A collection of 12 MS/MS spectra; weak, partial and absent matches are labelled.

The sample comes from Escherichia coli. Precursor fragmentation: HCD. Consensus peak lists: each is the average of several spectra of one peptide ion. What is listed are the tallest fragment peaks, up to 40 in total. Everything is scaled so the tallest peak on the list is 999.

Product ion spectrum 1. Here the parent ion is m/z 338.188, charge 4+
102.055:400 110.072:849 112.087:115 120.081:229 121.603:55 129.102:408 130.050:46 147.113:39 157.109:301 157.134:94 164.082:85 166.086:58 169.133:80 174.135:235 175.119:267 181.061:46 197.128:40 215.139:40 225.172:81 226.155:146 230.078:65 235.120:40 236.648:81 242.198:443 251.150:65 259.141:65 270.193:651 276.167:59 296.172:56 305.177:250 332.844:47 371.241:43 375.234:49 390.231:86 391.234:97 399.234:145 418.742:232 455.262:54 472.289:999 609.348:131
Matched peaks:
- 175.119: y1
- 276.167: y2
- 375.234: y3
- 472.289: y4
- 236.648: y4^2+
- 609.348: y5
- 305.177: y5^2+
- 390.231: y7^2+
- 418.742: y8^2+
- 270.193: b2
- 399.234: b3
- 157.109: y1-H2O
- 259.141: y2-NH3
- 455.262: y4-NH3
- 296.172: y5-H2O^2+
- 242.198: a2
- 371.241: a3
- 169.133: internal-PV-CO
- 197.128: internal-PV
- 230.078: internal-N[+0.9840]GG
- 235.120: internal-HP
- 251.150: internal-LH
- 102.055: immonium E
- 110.072: immonium H
- 112.087: immonium R-NH3
ID: RIEN[+0.9840]GGLHPVTR
Est. probability: 99%
Could also be: none
Protein: Phenylalanine--tRNA ligase alpha subunit (pheS, P08312) | Order not fixed by the main ion series: R1-I2, G6-L7

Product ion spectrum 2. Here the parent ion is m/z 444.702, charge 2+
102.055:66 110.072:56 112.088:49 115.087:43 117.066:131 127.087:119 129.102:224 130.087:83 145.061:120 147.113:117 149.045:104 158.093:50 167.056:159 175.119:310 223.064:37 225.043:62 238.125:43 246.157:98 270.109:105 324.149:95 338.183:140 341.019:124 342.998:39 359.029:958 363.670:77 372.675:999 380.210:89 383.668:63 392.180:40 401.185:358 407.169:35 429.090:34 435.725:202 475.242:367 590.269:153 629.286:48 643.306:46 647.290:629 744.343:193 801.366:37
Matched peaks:
- 175.119: y1
- 338.183: y2
- 475.242: y3
- 590.269: y4
- 647.290: y5
- 324.149: y5^2+
- 744.343: y6
- 372.675: y6^2+
- 801.366: y7
- 401.185: y7^2+
- 145.061: b2
- 158.093: y1-NH3
- 363.670: y6-H2O^2+
- 392.180: y7-H2O^2+
- 117.066: a2
- 270.109: internal-PGD
- 407.169: internal-PGDH
- 110.072: immonium H
- 112.088: immonium R-NH3
ID: SGPGDHYR
Est. probability: 99%
Could also be: none
Protein: Uncharacterized protein YgiM (ygiM, P0ADT8) | Order not fixed by the main ion series: none

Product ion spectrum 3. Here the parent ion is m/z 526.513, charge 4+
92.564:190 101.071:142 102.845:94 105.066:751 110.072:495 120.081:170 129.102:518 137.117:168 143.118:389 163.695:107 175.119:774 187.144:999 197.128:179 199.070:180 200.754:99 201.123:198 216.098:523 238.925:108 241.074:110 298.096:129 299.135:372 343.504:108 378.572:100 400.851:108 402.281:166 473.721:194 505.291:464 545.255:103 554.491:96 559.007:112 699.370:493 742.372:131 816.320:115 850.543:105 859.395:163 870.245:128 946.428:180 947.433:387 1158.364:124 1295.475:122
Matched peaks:
- 175.119: y1
- 402.281: y3
- 505.291: y4
- 699.370: y6
- 859.395: y7
- 946.428: y8
- 473.721: y8^2+
- 216.098: b2
- 545.255: b5
- 199.070: b2-NH3
- 299.135: b3-H2O
- 201.123: internal-LS
- 241.074: internal-HC
- 298.096: internal-GHC
- 101.071: immonium Q
- 110.072: immonium H
ID: SQTIDLTLDGLSC[+57.0215]GHCVKR
Est. probability: 90%
Could also be: none
Protein: Copper-exporting P-type ATPase (copA, Q59385) | Order not fixed by the main ion series: S1-Q2, T3-D5, L6-L11, G14-H15, V17-K18

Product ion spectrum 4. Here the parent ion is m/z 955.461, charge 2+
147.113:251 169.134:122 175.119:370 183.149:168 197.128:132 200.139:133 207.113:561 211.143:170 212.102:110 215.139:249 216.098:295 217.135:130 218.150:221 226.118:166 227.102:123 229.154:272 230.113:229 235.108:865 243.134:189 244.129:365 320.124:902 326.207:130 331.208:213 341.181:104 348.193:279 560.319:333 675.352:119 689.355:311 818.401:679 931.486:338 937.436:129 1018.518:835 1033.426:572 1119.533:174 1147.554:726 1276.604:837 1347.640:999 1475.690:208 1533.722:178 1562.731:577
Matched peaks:
- 175.119: y1
- 331.208: y3
- 560.319: y5
- 689.355: y6
- 818.401: y7
- 931.486: y8
- 1018.518: y9
- 1147.554: y10
- 1276.604: y11
- 1347.640: y12
- 1475.690: y13
- 1562.731: y14
- 235.108: b2
- 348.193: b3
- 207.113: a2
- 212.102: internal-TQ-H2O
- 215.139: internal-IE-CO
- 216.098: internal-SQ
- 230.113: internal-TQ
- 243.134: internal-IE
ID: SFISQAEESIEETQGVR
Est. probability: 99%
Could also be: none
Protein: Uncharacterized protein YjfJ (yjfJ, P0AF78) | Order not fixed by the main ion series: S1-F2, T13-Q14, G15-V16

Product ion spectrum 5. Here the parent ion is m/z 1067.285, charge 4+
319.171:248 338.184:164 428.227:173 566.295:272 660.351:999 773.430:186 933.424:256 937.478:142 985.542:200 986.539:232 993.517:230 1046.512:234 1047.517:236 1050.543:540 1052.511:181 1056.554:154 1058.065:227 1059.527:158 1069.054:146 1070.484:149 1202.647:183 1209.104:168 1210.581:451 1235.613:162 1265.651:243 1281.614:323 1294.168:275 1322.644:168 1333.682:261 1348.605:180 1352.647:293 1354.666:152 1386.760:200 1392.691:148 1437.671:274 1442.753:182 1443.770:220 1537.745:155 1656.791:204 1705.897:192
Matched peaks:
- 319.171: y3
- 660.351: y6
- 773.430: y7
- 993.517: y9
- 1050.543: y10
- 1210.581: y11
- 1281.614: y12
- 1352.647: y13
- 338.184: b3
- 566.295: b5
- 1209.104: b24^2+
- 1265.651: b25^2+
- 1294.168: b26^2+
- 1537.745: y31-NH3^2+
- 1333.682: b27-H2O^2+
- 1656.791: b34-H2O^2+
ID: SLHLN[+0.9840]GPIVDKHSTGGVGDVTSLMLGPMVAAC[+57.0215]GGYIPMISGR
Est. probability: 90%
Could also be: none
Protein: Thymidine phosphorylase (deoA, P07650) | Order not fixed by the main ion series: S1-H3, L4-N5, G6-M24, P27-V29, G34-Y35, P37-I39, S40-R42

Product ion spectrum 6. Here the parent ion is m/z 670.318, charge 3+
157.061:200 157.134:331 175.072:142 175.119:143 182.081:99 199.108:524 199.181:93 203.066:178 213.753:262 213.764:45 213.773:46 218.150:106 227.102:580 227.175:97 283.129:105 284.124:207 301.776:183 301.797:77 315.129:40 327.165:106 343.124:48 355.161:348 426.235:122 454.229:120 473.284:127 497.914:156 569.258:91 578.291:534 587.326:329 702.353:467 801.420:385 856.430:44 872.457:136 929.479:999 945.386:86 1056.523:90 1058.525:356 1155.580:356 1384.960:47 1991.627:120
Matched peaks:
- 218.150: y2
- 856.430: y7
- 203.066: b2
- 343.124: b4-H2O
- 175.072: a2
ID: SDGTLQEHDGIC[+57.0215]EIHVAK
Est. probability: 60%
Could also be: none

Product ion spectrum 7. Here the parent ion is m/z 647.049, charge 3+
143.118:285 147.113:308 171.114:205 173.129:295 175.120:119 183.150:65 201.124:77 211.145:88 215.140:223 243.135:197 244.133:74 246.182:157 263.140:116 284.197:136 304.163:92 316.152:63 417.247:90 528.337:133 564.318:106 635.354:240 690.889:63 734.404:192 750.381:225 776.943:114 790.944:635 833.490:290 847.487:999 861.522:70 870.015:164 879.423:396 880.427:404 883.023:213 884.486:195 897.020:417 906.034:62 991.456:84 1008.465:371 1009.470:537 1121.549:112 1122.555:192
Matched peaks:
- 147.113: y1
- 246.182: y2
- 528.337: y9^2+
- 870.015: y15^2+
- 201.124: b2
- 316.152: b3
- 884.486: b8
- 734.404: b13^2+
- 790.944: b14^2+
- 847.487: b15^2+
- 897.020: b16^2+
- 173.129: a2
ID: SLDVVRVDAERNLLLVK
Est. probability: 90%
Could also be: none
Protein: Large ribosomal subunit protein uL3 (rplC, P60438) | Order not fixed by the main ion series: S1-L2, V4-D8, A9-L13

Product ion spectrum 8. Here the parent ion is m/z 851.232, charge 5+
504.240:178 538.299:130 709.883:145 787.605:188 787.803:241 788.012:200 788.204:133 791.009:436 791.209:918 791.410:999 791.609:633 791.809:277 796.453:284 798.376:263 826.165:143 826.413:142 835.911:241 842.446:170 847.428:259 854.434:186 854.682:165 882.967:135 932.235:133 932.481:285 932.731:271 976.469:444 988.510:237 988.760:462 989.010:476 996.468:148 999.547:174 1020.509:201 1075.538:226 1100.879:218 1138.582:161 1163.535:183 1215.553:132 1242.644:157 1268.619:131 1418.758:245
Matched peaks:
- 996.468: y8
- 1418.758: y12
- 709.883: y12^2+
- 1020.509: y27^3+
- 1100.879: y30^3+
- 1138.582: y31^3+
- 1242.644: y35^3+
- 791.009: y37^5+
- 791.209: y37^5+ M+1
- 791.410: y37^5+ M+2
- 791.609: y37^5+ M+3
ID: SDVPQGAAILGAISGAHHVHQMAEHYGVPVILHTDHC[+57.0215]AKK
Est. probability: 60%
Could also be: none

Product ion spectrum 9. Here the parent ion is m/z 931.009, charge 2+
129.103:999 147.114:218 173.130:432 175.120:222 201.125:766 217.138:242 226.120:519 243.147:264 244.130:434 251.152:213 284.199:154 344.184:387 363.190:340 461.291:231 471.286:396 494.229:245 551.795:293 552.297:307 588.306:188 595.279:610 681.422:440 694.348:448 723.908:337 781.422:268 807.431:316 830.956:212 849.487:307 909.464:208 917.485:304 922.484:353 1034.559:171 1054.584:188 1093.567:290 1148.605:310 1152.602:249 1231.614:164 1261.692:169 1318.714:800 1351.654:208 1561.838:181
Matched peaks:
- 147.114: y1
- 363.190: y3
- 494.229: y4
- 595.279: y5
- 694.348: y6
- 807.431: y7
- 1034.559: y9
- 1148.605: y10
- 1261.692: y11
- 1318.714: y12
- 723.908: y13^2+
- 1561.838: y14
- 781.422: y14^2+
- 830.956: y15^2+
- 201.125: b2
- 129.103: y1-H2O
- 173.130: a2
- 244.130: internal-DK
ID: SLVDKGLNNIIVTMSEK
Est. probability: 99%
Could also be: none
Order not fixed by the main ion series: S1-L2, N9-I10, S15-E16

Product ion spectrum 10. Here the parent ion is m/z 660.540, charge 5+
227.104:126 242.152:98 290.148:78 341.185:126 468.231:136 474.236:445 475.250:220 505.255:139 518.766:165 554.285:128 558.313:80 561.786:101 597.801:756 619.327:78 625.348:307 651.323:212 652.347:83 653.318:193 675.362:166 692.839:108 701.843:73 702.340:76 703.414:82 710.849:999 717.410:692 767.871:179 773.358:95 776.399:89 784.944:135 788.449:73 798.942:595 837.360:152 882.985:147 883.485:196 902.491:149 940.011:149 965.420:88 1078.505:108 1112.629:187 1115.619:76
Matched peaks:
- 475.250: y8^2+
- 518.766: y9^2+
- 554.285: y10^2+
- 597.801: y11^2+
- 710.849: y13^2+
- 474.236: y13^3+
- 767.871: y14^2+
- 505.255: b5
- 675.362: b7
- 788.449: b8
- 902.491: b9
- 1112.629: b11
- 625.348: b12^2+
- 717.410: b14^2+
- 798.942: b15^2+
- 882.985: b17^2+
- 940.011: b18^2+
- 653.318: y12-H2O^2+
- 701.843: y13-H2O^2+
- 702.340: y13-NH3^2+
- 652.347: b13-NH3^2+
- 227.104: internal-PE
- 883.485: b17^2+ M+1
ID: RGGSFIGLNPIHALYPANPESASPYSPSSRR
Est. probability: 90%
Could also be: none
Protein: 4-alpha-glucanotransferase (malQ, P15977) | Order not fixed by the main ion series: R1-F5, I6-G7, P10-I11, A13-L14, P16-A17, P19-E20, P24-R31

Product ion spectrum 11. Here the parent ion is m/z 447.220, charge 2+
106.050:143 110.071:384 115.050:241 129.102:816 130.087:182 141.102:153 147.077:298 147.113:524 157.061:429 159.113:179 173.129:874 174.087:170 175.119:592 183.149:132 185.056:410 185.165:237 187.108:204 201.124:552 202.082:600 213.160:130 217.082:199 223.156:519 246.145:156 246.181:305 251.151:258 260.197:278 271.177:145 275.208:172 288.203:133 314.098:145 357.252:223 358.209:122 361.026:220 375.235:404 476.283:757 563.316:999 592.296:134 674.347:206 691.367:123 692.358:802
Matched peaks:
- 175.119: y1
- 288.203: y2
- 375.235: y3
- 476.283: y4
- 563.316: y5
- 692.358: y6
- 202.082: b2
- 271.177: y2-NH3
- 358.209: y3-NH3
- 674.347: y6-H2O
- 185.056: b2-NH3
- 314.098: b3-NH3
- 174.087: a2
- 173.129: internal-SI-CO
- 201.124: internal-SI
- 217.082: internal-ES
ID: SNESTSIR
Est. probability: 99%
Could also be: none
Protein: Chemotaxis protein CheA (cheA, P07363) | Order not fixed by the main ion series: S1-N2

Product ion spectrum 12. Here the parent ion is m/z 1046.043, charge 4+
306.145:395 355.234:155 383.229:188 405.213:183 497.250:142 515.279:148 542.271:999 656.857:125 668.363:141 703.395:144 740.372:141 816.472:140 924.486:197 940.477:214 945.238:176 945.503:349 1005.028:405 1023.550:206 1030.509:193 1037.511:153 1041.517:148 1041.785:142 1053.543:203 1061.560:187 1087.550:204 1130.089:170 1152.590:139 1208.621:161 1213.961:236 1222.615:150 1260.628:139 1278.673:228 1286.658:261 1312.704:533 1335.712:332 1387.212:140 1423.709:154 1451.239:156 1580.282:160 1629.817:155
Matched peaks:
- 703.395: y7
- 816.472: y8
- 945.503: y9
- 1278.673: y12
- 1335.712: y13
- 668.363: y13^2+
- 1005.028: y19^2+
- 1061.560: y20^2+
- 1130.089: y21^2+
- 1222.615: y23^2+
- 1286.658: y25^2+
- 1053.543: y31^3+
- 1213.961: y36^3+
- 306.145: b3
- 405.213: b4
- 542.271: b5
- 740.372: b7
- 924.486: b9
- 1023.550: b10
- 1152.590: b11
- 1030.509: b21^2+
- 1423.709: b28^2+
- 1041.517: parent-H2O^4+
- 1041.785: parent-NH3^4+
- 383.229: internal-PTAI
ID: SAFVHPTAIVEEGASIGANAHIGPFC[+57.0215]IVGPHVEIGEGTVLK
Est. probability: 90%
Could also be: none
Protein: Acyl-[acyl-carrier-protein]--UDP-N-acetylglucosamine O-acyltransferase (lpxA, P0A722) | Order not fixed by the main ion series: S1-F3, P6-T7, A8-I9, E12-I16, G17-A18, N19-A20, G23-V28, P30-V32, G35-K41